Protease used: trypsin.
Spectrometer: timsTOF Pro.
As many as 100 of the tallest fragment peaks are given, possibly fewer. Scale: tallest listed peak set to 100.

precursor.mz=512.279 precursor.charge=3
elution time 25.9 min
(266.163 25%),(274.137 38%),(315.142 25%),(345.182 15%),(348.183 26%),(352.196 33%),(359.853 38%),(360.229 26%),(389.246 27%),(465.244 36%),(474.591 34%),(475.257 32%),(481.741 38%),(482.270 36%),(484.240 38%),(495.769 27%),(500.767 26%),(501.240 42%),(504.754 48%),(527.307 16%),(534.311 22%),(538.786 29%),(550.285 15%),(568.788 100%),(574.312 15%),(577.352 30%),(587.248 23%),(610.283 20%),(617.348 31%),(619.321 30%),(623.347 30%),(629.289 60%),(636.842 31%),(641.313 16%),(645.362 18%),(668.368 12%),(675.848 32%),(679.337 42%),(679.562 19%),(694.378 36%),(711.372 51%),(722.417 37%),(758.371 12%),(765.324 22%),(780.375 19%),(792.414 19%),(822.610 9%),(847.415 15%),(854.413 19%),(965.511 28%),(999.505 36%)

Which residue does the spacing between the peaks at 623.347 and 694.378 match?
The two peaks differ by 71.031; this matches alanine (A), residue mass 71.037.

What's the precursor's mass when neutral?
Applying (m/z − 1.00728) × 3 yields 1533.815 Da.

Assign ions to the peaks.
629.289: y5, 315.142: y5^2+, 999.505: y9, 568.788: y10^2+, 619.321: y11^2+, 675.848: y12^2+, 711.372: y13^2+, 623.347: b6, 694.378: b7, 577.352: b11-18^2+, 352.196: LTH internal

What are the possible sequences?
1. LALTHSALVHKTDE, probability 0.99

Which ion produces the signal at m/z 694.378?
mz=694.378; ion=b7; description=the first 7 residues (LALTHSA), charge 1+